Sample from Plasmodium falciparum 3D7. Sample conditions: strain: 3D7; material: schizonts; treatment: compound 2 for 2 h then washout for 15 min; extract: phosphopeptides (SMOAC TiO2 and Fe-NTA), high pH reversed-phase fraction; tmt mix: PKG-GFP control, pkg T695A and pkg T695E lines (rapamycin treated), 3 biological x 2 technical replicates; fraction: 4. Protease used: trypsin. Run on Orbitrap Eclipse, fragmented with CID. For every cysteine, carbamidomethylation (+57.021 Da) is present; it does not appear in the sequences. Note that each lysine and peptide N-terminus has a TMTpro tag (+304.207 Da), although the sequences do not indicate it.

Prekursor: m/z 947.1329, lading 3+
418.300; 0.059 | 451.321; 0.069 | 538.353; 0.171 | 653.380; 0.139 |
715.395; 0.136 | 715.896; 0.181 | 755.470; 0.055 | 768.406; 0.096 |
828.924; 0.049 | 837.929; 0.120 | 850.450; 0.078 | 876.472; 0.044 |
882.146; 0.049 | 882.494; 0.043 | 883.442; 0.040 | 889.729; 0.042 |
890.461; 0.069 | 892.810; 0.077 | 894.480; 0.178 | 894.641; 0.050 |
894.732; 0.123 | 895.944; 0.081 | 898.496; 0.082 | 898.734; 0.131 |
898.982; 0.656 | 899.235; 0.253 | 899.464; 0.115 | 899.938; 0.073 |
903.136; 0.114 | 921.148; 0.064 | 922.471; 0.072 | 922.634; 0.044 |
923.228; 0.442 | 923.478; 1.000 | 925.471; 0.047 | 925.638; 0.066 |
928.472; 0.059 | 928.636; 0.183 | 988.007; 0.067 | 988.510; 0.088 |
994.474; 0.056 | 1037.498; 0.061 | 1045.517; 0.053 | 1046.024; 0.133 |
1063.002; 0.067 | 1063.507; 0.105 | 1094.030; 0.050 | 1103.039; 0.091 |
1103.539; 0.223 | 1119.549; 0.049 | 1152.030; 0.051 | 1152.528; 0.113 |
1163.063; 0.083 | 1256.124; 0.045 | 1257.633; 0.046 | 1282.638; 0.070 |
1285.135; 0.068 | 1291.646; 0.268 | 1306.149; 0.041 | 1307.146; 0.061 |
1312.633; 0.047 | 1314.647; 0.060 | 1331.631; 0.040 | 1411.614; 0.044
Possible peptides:
  LSIHS[Phospho]EDEDNKDDDSK (confidence 0.85)
  LS[Phospho]IHSEDEDNKDDDSK (confidence 0.05)
Chemical formula: C97[13C]21H191N24[15N]6O47P; Mass error: +0.9 ppm; Share of listed intensity explained: 17%; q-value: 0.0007; Observed mass: 2838.377 Da; Stretches of unproven order: S2-H4, E6-D9, N10-K11
Ions assigned, taking the likeliest candidate:
| m/z | ion |
|---|---|
| 418.300 | b1 |
| 451.321 | y1 |
| 538.353 | y2 |
| 653.380 | y3 |
| 715.395 | y7^2 |
| 715.896 | y7^2+i |
| 755.470 | b4 |
| 768.406 | y4 |
| 828.924 | y9-NH3^2 |
| 883.442 | y5 |
| 894.480 | a5 |
| 922.471 | b5 |
| 1312.633 | b9-H3PO4 |